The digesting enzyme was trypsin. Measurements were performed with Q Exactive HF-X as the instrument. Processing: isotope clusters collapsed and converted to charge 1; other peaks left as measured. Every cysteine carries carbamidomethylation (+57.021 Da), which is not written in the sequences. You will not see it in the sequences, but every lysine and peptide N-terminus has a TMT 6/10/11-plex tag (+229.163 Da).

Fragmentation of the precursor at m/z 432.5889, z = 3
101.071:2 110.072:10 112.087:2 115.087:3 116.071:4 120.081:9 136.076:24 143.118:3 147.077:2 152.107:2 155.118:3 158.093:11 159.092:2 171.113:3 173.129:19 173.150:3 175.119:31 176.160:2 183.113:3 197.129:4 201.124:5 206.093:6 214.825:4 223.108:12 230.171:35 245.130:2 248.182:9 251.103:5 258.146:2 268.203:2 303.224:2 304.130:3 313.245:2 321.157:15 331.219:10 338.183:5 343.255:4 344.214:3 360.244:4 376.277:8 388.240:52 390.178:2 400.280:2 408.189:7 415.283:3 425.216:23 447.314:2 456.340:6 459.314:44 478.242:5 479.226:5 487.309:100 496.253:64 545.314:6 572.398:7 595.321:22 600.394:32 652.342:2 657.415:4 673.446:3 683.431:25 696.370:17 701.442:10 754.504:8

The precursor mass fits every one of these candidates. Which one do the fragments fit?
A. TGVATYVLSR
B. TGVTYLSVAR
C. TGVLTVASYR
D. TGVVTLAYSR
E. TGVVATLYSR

Answer: C, TGVLTVASYR. The counts of b and y ions that match are 4 for A, 4 for B, 11 for C, 6 for D and 6 for E.

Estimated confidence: confident, 99%
Ion assignments: 112.087 -> immonium R-NH3; 136.076 -> immonium Y; 143.118 -> internal VA-CO; 158.093 -> y1-NH3; 171.113 -> internal VA; 173.129 -> internal TV-CO; 175.119 -> y1; 183.113 -> internal TV-H2O; 201.124 -> internal TV; 223.108 -> internal SY-CO; 230.171 -> cleaved tag; 251.103 -> internal SY; 258.146 -> internal VAS; 303.224 -> a1; 321.157 -> y2-NH3; 331.219 -> b1; 338.183 -> y2; 360.244 -> a2; 388.240 -> b2; 408.189 -> y3-NH3; 425.216 -> y3; 459.314 -> a3; 478.242 -> y4-H2O; 479.226 -> y4-NH3; 487.309 -> b3; 496.253 -> y4; 572.398 -> a4; 595.321 -> y5; 600.394 -> b4; 673.446 -> a5; 683.431 -> b5-H2O; 696.370 -> y6; 701.442 -> b5